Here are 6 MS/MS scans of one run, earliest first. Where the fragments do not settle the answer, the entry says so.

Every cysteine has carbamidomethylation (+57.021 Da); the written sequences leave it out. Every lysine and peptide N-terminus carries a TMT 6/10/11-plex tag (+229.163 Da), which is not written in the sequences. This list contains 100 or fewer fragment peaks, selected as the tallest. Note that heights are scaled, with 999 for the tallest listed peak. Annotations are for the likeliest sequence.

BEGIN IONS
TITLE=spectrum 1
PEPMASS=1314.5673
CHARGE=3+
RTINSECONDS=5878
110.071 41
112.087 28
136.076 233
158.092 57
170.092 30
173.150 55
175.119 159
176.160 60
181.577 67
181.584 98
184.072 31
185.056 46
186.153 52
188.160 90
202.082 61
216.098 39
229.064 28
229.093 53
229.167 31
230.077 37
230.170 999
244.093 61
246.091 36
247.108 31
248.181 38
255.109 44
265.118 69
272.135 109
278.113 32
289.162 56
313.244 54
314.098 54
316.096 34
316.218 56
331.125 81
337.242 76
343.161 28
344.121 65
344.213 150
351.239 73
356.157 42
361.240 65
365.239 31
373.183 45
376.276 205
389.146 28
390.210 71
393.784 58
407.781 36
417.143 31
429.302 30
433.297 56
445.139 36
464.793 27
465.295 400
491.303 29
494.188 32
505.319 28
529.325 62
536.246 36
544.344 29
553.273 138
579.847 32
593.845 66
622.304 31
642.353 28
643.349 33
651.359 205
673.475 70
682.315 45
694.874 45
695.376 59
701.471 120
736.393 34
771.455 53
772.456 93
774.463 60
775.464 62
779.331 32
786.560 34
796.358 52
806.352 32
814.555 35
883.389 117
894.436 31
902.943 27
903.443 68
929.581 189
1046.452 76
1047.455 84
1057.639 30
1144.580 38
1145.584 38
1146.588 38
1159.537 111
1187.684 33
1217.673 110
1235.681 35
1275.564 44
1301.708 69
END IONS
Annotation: immonium R-NH3 at 112.09 | immonium Y at 136.08 | y1-NH3 at 158.09 | y1 at 175.12 | int SN-H2O at 184.07 | int SN at 202.08 | int TN at 216.10 | int NN at 229.09 | int ND at 230.08 | intact tag at 230.17 | int DQ at 244.09 | int NM at 246.09 | int YT-H2O at 247.11 | int YT at 265.12 | y2-NH3 at 272.14 | int YN at 278.11 | y2 at 289.16 | a1 at 316.22 | int SNE at 331.13 | int NDL at 343.16 | int NND at 344.12 | b1 at 344.21 | b2^2 at 351.24 | y3-NH3 at 373.18 | y3 at 390.21 | b3^2 at 407.78 | b4^2 at 465.30 | int YSNE at 494.19 | b5^2 at 529.33 | y4-NH3 at 536.25 | y4 at 553.27 | b6^2 at 593.85 | b7-H2O^2 at 642.35 | b7^2 at 651.36 | a2 at 673.48 | y5 at 682.32 | b8^2 at 694.87 | b8^2 isotope at 695.38 | b2 at 701.47 | b9-H3PO4^2 at 736.39 | y6-NH3 at 779.33 | a3 at 786.56 | y6 at 796.36 | b3 at 814.56 | y7 at 883.39 | b12-H3PO4^2 at 902.94 | b4 at 929.58 | y8 at 1046.45 | y8 isotope at 1047.46 | b5 at 1057.64 | y9 at 1159.54 | b7 at 1301.71
Top candidate: NKIDQEDST[Phospho]MSDEYNMNNDLYSNEYTNR
Conf.: moderate
Other candidates: NKIDQEDSTMS[Phospho]DEYNMNNDLYSNEYTNR, very low; NKIDQEDS[Phospho]TMSDEYNMNNDLYSNEYTNR, very low; NKIDQEDSTMSDEY[Phospho]NMNNDLYSNEYTNR, very low
Too few site-determining ions to place the modification firmly.
Precursor neutral mass: 3940.680 Da

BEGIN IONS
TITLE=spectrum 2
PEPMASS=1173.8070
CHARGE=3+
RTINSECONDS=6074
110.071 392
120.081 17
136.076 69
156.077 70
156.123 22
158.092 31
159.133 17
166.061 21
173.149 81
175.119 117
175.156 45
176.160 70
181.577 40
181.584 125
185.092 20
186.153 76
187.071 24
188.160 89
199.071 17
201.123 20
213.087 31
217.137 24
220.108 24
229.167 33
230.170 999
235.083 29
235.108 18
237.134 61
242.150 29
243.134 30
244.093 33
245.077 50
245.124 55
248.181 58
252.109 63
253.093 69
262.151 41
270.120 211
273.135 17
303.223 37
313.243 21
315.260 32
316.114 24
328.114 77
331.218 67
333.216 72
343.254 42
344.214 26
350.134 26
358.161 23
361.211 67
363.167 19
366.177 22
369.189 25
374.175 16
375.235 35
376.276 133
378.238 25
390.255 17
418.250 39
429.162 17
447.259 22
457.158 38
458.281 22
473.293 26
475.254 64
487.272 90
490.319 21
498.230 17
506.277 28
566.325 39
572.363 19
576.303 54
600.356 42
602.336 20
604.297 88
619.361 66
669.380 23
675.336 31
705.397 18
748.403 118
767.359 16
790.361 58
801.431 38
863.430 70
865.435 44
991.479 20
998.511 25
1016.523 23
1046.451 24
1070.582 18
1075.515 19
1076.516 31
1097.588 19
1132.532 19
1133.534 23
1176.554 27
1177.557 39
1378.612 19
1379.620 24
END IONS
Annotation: y1-NH3 at 158.09 | y1 at 175.12 | intact tag at 230.17 | y2-NH3 at 245.12 | y2 at 262.15 | int EAD at 316.11 | int PDD at 328.11 | a1 at 333.22 | int DEL at 358.16 | b1 at 361.21 | int ELM at 374.18 | y3 at 375.24 | int DTPD at 429.16 | a2 at 447.26 | int PDDE at 457.16 | b2 at 475.25 | y4 at 506.28 | a3 at 576.30 | y5-NH3 at 602.34 | b3 at 604.30 | y5 at 619.36 | b4 at 675.34 | y6 at 748.40 | b5 at 790.36 | y7 at 863.43 | y9 at 1075.52 | y10 at 1176.55 | y10 isotope at 1177.56 | y12 at 1378.61 | y12 isotope at 1379.62
Top candidate: MNEADS[Phospho]ADS[Phospho]DDEKDSDTPDDELMISR
Conf.: high
Other candidates: MNEADS[Phospho]ADSDDEKDS[Phospho]DTPDDELMISR, very low
Too few site-determining ions to place the modification firmly.
Modified residues: phosphorylation on S6 and phosphorylation on S9
Calculated mass: 3518.4033 Da
Precursor neutral mass: 3518.399 Da

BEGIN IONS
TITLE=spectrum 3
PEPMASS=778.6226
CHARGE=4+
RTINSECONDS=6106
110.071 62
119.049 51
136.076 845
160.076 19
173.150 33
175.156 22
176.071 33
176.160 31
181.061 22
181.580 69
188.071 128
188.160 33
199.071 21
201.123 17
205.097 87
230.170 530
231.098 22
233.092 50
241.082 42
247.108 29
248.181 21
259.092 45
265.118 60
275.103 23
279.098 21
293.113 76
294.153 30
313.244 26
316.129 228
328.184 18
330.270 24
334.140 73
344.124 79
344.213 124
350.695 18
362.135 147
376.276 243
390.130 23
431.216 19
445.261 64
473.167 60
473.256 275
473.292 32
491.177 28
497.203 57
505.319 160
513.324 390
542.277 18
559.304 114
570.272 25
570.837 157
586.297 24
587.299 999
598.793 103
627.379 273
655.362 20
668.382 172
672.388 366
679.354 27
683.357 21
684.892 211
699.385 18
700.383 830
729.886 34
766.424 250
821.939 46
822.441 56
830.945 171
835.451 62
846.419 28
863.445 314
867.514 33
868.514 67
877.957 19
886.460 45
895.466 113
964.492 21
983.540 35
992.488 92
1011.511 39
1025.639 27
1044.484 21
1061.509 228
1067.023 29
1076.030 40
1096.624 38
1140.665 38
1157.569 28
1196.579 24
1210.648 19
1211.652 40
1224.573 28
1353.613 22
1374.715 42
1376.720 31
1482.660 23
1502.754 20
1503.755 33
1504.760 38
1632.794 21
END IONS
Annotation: immonium Y at 136.08 | intact tag at 230.17 | int EE-CO at 231.10 | int EE-H2O at 241.08 | int EE at 259.09 | int YE-CO at 265.12 | int YE-H2O at 275.10 | int YD at 279.10 | int YE at 293.11 | b1 at 344.21 | y1 at 376.28 | a2 at 445.26 | b2 at 473.26 | int DK at 473.29 | y2 at 505.32 | y4^2 at 513.32 | a3 at 559.30 | b3-NH3 at 570.27 | y5^2 at 570.84 | b3 at 587.30 | y6^2 at 627.38 | y3 at 668.38 | a4 at 672.39 | b4-NH3 at 683.36 | y7^2 at 684.89 | b4 at 700.38 | y8^2 at 766.42 | y9-H2O^2 at 821.94 | y9-H2O^2 isotope at 822.44 | y9^2 at 830.95 | a5 at 835.45 | b5-NH3 at 846.42 | b5 at 863.45 | y10-H2O^2 at 886.46 | y10^2 at 895.47 | a6 at 964.49 | b6 at 992.49 | y12-H3PO4^2 at 1011.51 | y4 at 1025.64 | b7-H3PO4 at 1061.51 | y13-H3PO4^2 at 1076.03 | y5 at 1140.67 | y14-H3PO4^2 at 1157.57 | b8-H3PO4 at 1224.57 | b9-H3PO4 at 1353.61 | b10-H3PO4 at 1482.66
Top candidate: NENIYES[Phospho]YEEYDIDKYEK
Conf.: very high
Other candidates: none found
Modified residues: phosphorylation on S7
Calculated mass: 3110.4618 Da
Precursor neutral mass: 3110.461 Da

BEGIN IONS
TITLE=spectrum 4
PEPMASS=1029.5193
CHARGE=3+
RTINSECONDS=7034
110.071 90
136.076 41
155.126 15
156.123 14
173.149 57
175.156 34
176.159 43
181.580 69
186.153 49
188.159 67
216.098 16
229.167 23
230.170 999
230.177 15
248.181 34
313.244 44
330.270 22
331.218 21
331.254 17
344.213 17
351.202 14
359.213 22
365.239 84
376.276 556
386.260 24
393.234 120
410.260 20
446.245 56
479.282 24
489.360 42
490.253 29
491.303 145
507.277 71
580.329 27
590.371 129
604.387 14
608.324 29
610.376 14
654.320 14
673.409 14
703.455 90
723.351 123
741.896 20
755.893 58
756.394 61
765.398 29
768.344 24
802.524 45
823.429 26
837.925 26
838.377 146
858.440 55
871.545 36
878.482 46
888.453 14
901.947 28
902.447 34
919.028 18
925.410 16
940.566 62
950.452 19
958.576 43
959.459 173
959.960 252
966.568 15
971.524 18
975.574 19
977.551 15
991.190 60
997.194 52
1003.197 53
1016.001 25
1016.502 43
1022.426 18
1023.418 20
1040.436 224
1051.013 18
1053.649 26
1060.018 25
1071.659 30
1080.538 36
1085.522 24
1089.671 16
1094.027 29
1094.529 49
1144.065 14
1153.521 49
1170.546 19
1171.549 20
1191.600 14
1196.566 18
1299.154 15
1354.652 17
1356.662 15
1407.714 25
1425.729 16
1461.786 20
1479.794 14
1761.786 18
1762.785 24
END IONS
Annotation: immonium Y at 136.08 | int NT at 216.10 | intact tag at 230.17 | a1 at 365.24 | y1 at 376.28 | b1 at 393.23 | a2 at 479.28 | b2-NH3 at 490.25 | y2 at 491.30 | b2 at 507.28 | a3 at 580.33 | y3 at 590.37 | b3 at 608.32 | int SDIK at 673.41 | y4 at 703.46 | b4 at 723.35 | b9^2 at 755.89 | b9^2 isotope at 756.39 | int KYED at 765.40 | y5 at 802.52 | b5 at 838.38 | y6-H3PO4 at 871.55 | b11^2 at 901.95 | b11^2 isotope at 902.45 | b6 at 925.41 | b12-H2O^2 at 950.45 | y7-H3PO4 at 958.58 | b12^2 at 959.46 | b12^2 isotope at 959.96 | b13^2 at 1016.00 | b13^2 isotope at 1016.50 | b7-H2O at 1022.43 | b7-NH3 at 1023.42 | b7 at 1040.44 | b14-NH3^2 at 1051.01 | y8-H3PO4 at 1071.66 | b15-H3PO4^2 at 1094.03 | b15-H3PO4^2 isotope at 1094.53 | b8 at 1153.52
Top candidate: YNTDDSDIKYEDISS[Phospho]VIVDK
Conf.: high
Other candidates: YNTDDSDIKYEDIS[Phospho]SVIVDK, very low
Too few site-determining ions to place the modification firmly.
Modified residues: phosphorylation on S15
Calculated mass: 3085.5353 Da
Precursor neutral mass: 3085.536 Da

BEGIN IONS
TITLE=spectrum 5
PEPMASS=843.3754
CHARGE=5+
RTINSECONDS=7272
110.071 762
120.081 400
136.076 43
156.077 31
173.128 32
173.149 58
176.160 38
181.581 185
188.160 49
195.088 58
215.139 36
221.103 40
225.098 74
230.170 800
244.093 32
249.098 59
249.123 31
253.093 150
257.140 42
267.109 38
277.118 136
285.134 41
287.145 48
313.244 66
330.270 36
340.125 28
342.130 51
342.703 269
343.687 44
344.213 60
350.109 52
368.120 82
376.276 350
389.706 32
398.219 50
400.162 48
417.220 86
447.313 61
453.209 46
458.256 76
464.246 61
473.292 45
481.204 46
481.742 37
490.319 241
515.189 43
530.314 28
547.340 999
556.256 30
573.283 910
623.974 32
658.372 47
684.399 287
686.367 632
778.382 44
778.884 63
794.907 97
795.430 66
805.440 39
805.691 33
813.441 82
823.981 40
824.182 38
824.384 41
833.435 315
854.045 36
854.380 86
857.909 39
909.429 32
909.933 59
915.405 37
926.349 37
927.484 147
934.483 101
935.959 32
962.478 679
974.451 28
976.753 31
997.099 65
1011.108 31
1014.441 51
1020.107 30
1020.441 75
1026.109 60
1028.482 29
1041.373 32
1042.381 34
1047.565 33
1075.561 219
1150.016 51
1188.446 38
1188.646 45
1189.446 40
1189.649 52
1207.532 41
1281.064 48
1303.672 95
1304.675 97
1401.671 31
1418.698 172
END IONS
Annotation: immonium H at 110.07 | immonium F at 120.08 | int HG at 195.09 | int DH-CO at 225.10 | intact tag at 230.17 | int NE at 244.09 | int EH-H2O at 249.10 | int FE-CO at 249.12 | int DH at 253.09 | int HF-CO at 257.14 | int EH at 267.11 | int FE at 277.12 | int HF at 285.13 | int PED at 342.13 | y4^2 at 342.70 | b1 at 344.21 | int DDH at 368.12 | y1 at 376.28 | y5-H2O^2 at 398.22 | int DHF at 400.16 | b2 at 458.26 | y6^2 at 464.25 | y2-NH3 at 473.29 | int LDDH at 481.20 | y2 at 490.32 | int DDHF at 515.19 | y3-NH3 at 530.31 | y3 at 547.34 | b3-NH3 at 556.26 | b3 at 573.28 | y14^3 at 623.97 | a4 at 658.37 | y4 at 684.40 | b4 at 686.37 | b11^2 at 778.38 | b11^2 isotope at 778.88 | y5-H2O at 795.43 | a5 at 805.44 | y5 at 813.44 | b5 at 833.44 | b13^2 at 909.43 | b13^2 isotope at 909.93 | y6 at 927.48 | a6 at 934.48 | b6 at 962.48 | a7 at 1047.57 | b7 at 1075.56 | b8 at 1188.65 | b8 isotope at 1189.65 | b9 at 1303.67 | b9 isotope at 1304.68 | b10-NH3 at 1401.67 | b10 at 1418.70
Top candidate: NNDIFEILDDHFDEDS[Phospho]DRPEDMNSINEHGNK
Conf.: low
Other candidates: NNDIFEILDDHFDEDSDRPEDMNS[Phospho]INEHGNK, very low
Too few site-determining ions to place the modification firmly.
Precursor neutral mass: 4211.841 Da

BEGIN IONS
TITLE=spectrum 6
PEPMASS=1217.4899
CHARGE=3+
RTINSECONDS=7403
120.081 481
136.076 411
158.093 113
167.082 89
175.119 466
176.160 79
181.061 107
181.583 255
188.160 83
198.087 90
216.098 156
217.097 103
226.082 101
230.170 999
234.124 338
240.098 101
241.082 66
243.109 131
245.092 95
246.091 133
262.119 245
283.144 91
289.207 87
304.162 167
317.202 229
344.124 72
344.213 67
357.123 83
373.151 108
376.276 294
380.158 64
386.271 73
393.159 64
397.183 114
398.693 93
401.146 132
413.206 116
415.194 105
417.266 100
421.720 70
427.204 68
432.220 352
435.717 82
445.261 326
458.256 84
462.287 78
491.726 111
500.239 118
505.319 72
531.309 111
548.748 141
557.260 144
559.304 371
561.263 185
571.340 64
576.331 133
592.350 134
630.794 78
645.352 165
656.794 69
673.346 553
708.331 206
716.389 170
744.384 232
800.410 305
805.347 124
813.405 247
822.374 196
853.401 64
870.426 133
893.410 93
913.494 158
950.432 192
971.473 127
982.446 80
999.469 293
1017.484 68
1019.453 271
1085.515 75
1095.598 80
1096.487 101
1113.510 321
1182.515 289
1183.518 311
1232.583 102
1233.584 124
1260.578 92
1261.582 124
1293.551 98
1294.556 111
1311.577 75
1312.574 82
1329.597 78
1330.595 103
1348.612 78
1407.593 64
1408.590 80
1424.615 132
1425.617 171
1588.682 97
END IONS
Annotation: immonium F at 120.08 | immonium Y at 136.08 | y1-NH3 at 158.09 | y1 at 175.12 | int SQ-H2O at 198.09 | int SQ at 216.10 | intact tag at 230.17 | int NF-CO at 234.12 | int QN at 243.11 | int MN at 246.09 | int NF at 262.12 | a1 at 289.21 | y2 at 304.16 | b1 at 317.20 | int MNF at 393.16 | y3-NH3 at 415.19 | a2 at 417.27 | y3 at 432.22 | b2 at 445.26 | a3 at 531.31 | b3 at 559.30 | y4 at 561.26 | a4 at 645.35 | b4 at 673.35 | y5 at 708.33 | a5 at 716.39 | b5 at 744.38 | y6-NH3 at 805.35 | b6-H3PO4 at 813.41 | y6 at 822.37 | b7-H3PO4 at 870.43 | y7 at 893.41 | y8 at 950.43 | b8-H3PO4 at 999.47 | y9-H3PO4 at 1019.45 | b9-H3PO4 at 1113.51 | y10-H3PO4 at 1182.52 | y10-H3PO4 isotope at 1183.52 | b10-H3PO4 at 1260.58 | b10-H3PO4 isotope at 1261.58 | y12-H3PO4 at 1424.62 | y12-H3PO4 isotope at 1425.62
Top candidate: SQNNAS[Phospho]GENFSQMNFYNQYS[Phospho]GANFEQER
Conf.: very high
Other candidates: none found
Modified residues: phosphorylation on S6 and phosphorylation on S20
Calculated mass: 3649.4446 Da
Precursor neutral mass: 3649.448 Da

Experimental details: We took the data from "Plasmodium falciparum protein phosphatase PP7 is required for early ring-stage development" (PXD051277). The biological source of the sample is Plasmodium falciparum 3D7. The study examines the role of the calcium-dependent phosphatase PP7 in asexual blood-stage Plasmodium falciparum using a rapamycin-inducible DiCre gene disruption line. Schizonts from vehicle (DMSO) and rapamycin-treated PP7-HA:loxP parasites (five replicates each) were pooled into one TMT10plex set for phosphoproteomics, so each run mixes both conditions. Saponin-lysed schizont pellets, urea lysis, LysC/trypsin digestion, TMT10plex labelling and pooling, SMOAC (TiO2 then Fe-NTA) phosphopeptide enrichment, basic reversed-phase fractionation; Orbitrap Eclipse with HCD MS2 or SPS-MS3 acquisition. Experimental condition: strain: 3D7 DiCre PP7-HA:loxP; material: schizonts (saponin-lysed parasite pellet); medium: RPMI 1640 with Albumax II in human erythrocytes; extract: SMOAC phosphopeptide enrichment, basic reversed-phase fractionation; tmt channels: vehicle (DMSO) vs rapamycin-induced PP7 disruption, 5 each; fraction: fraction 4. Proteolytic enzyme: trypsin. Data were collected with HCD fragmentation on Orbitrap Eclipse.